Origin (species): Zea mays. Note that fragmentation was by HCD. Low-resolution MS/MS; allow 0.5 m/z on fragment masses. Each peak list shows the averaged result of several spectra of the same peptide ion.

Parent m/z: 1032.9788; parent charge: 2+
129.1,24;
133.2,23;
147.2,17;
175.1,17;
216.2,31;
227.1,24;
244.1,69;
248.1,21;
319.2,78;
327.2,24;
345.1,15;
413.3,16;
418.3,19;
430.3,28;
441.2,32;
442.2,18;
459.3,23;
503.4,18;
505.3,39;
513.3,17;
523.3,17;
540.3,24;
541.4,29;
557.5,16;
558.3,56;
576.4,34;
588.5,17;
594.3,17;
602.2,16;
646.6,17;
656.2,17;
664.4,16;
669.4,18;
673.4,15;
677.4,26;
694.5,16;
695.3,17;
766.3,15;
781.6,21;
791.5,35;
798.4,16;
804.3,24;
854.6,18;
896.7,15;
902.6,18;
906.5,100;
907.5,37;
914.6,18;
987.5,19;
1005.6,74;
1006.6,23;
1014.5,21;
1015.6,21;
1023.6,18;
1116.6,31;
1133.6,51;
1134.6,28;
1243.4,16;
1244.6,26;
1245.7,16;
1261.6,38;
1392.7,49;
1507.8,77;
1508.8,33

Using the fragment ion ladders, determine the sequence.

The neutral mass calculated from the precursor m/z 1032.9788 and charge 2+ is 2063.943 Da.

y ladder, starting at 19.018 for water plus a proton, read from the C-terminus:
y1 147.2: +128.2 = K/Q
y2 248.1: +100.9 = T
y3 319.2: +71.1 = A
y4 418.3: +99.1 = V
y5 505.3: +87.0 = S
y6 576.4: +71.1 = A
y7 677.4: +101.0 = T
y8 791.5: +114.1 = N
y9 906.5: +115.0 = D
y10 1005.6: +99.1 = V
y11 1133.6: +128.0 = K/Q
y12 1261.6: +128.0 = K/Q
y13 1392.7: +131.1 = M
y14 1507.8: +115.1 = D
The gap from the last y ion to the whole peptide (MH+) is 557.2, which corresponds to an unresolved gap

b ladder (N-terminus first), start = proton (1.007):
b2 244.1: +243.1 = a gap consistent with D + K/Q, or E + N, or G + W, or R + S
b3 345.1: +101.0 = T
b4 459.3: +114.2 = N
b5 558.3: +99.0 = V
b6 673.4: +115.1 = D
b7 804.3: +130.9 = M

Result: {243.1}TNVDM(K/Q)(K/Q)VDNTASVAT(K/Q), incomplete where a mass is shown.

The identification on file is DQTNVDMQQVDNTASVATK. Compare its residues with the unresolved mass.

DQ accounts for the 243.1 gap (calc. 243.086).
Calculated mass 2063.943 Da; observed 2063.943 Da.

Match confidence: very high
Peaks accounted for:
129.1	y1-H2O
147.2	y1
216.2	a2
227.1	b2-NH3
244.1	b2
248.1	y2
319.2	y3
327.2	b3-H2O
345.1	b3
418.3	y4
441.2	b4-H2O
459.3	b4
503.4	y10^2
505.3	y5
540.3	b5-H2O
541.4	b5-NH3
558.3	b5
576.4	y6
656.2	b6-NH3
673.4	b6
677.4	y7
791.5	y8
804.3	b7
902.6	y17-H2O^2
906.5	y9
907.5	y9+i
987.5	y10-H2O
1005.6	y10
1006.6	y10+i
1116.6	y11-NH3
1133.6	y11
1134.6	y11+i
1261.6	y12
1392.7	y13
1507.8	y14
1508.8	y14+i